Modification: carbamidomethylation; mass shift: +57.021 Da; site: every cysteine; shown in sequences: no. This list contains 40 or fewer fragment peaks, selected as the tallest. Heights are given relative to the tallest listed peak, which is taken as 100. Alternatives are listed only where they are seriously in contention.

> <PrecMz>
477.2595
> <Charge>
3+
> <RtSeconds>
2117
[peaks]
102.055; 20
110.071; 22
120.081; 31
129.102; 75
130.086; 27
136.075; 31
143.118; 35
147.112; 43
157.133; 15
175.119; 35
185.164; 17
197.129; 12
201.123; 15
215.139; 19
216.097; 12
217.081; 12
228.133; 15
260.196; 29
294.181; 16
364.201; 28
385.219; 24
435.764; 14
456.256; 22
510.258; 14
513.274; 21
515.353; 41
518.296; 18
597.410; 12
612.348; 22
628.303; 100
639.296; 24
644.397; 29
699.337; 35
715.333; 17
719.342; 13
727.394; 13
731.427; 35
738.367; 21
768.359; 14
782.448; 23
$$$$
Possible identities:
#1 REVAGDASEAALLK (prob. 99%)
Chemical formula: C60H104N18O22
Monoisotopic mass: 1428.7573 Da
Intensity explained: 53%
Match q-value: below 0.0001
Observed mass: 1428.757 Da
Order taken from the database: R1-V3, A10-L12
Annotation: 102.055 is immonium E | 129.102 is y(1)-H2O | 130.086 is y(1)-NH3 | 147.112 is y(1) | 217.081 is int SE | 228.133 is int VAG | 260.196 is y(2) | 385.219 is b(3) | 456.256 is b(4) | 513.274 is b(5) | 515.353 is y(5) | 628.303 is b(6) | 644.397 is y(6) | 699.337 is b(7) | 731.427 is y(7) | 768.359 is b(8)-H2O

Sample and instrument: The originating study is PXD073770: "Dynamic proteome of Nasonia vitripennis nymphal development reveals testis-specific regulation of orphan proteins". The sample material stems from Nasonia vitripennis. The proteins had been digested by trypsin. Analysis was carried out on Q Exactive HF.